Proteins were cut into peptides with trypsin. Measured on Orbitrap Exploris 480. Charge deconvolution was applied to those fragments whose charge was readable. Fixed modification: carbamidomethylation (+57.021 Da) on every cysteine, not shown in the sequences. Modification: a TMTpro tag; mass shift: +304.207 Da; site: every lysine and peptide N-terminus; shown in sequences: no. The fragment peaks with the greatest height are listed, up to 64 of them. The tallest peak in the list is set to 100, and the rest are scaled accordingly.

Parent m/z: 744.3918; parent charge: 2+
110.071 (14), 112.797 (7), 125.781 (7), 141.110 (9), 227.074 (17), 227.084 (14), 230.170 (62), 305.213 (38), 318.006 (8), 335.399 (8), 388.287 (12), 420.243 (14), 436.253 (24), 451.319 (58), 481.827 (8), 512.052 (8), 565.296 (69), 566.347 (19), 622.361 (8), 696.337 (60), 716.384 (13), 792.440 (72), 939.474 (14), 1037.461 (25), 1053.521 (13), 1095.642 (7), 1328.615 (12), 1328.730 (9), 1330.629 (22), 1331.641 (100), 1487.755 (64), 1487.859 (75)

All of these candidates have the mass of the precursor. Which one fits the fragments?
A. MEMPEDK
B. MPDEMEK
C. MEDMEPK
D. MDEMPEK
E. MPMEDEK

A (MEMPEDK).

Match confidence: 98%
Peak identities: 305.213 tag ion; 436.253 b1; 451.319 y1; 565.296 b2; 566.347 y2; 696.337 b3; 792.440 y4; 1037.461 b6